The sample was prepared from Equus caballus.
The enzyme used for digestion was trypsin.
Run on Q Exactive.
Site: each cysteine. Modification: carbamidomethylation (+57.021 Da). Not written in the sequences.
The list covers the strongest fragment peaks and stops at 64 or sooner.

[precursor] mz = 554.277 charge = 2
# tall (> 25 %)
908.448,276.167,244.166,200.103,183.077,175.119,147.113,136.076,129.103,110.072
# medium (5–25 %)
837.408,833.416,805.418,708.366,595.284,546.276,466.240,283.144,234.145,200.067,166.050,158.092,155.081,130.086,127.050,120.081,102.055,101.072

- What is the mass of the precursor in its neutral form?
  Taking the proton mass 1.00728 off the m/z and then multiplying by 2 gives 1106.539 Da.

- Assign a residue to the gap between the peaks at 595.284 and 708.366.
  The gap equals 113.082 and corresponds to leucine or isoleucine (L/I), which has a residue mass of 113.084.

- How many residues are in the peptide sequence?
  The peptide has 9 residues.

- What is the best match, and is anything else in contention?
  AQAEIEQYR
Probability correct: 99%
Next best: none

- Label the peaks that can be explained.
  175.12: y1; 466.24: y3; 595.28: y4; 708.37: y5; 837.41: y6; 908.45: y7; 200.10: b2; 158.09: y1-NH3; 183.08: b2-NH3; 101.07: immonium Q; 102.06: immonium E; 136.08: immonium Y

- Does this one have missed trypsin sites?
  It has none.

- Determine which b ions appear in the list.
  b2.

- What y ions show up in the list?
  y1, y3, y4, y5, y6 and y7.

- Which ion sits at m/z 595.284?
  The signal at m/z 595.284 is annotated y4: the last 4 residues (EQYR), charge 1+.